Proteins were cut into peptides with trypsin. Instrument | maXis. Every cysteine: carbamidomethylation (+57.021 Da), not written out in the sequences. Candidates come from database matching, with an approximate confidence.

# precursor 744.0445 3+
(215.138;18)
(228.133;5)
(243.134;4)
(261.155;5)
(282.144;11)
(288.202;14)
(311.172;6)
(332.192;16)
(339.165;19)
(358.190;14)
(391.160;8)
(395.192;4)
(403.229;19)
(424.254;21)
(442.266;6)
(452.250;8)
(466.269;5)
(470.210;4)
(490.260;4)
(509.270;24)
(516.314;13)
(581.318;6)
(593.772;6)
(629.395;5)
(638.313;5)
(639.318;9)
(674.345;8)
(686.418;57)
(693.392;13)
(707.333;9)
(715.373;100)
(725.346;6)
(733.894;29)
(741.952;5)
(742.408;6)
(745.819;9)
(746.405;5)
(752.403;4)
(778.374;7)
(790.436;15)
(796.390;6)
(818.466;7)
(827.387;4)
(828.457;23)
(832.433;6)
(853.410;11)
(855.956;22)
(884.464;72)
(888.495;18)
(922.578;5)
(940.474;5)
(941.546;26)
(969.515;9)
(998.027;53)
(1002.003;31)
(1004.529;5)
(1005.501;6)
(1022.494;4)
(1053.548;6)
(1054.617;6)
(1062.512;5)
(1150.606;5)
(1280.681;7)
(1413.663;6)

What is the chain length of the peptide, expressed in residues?
23 residues in total.

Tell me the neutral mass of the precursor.
Neutral mass: 2229.112 Da; formula: (m/z − 1.00728) × 3.

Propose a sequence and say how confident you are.
NLPPSAIGDSAGFDAMGLLAANK (very strong, 99%)

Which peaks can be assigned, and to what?
228.133: b2
261.155: y2
282.144: PPS internal
332.192: y3
391.160: AGFD internal
403.229: y4
466.269: PPSAI internal
509.270: b5
516.314: y5
629.395: y6
674.345: y14-H2O++
686.418: y7
693.392: b7
888.495: y9
1002.003: y21++
1005.501: b11-H2O
1062.512: b12-H2O
1413.663: b15

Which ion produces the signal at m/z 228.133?
That's b2 at m/z 228.133, in other words the first 2 residues (NL), charge 1+.

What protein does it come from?
Ribonuclease TUDOR 1 (TSN1, Q8VZG7), residues 162 to 184; the same sequence is also encoded elsewhere (other genes: 2).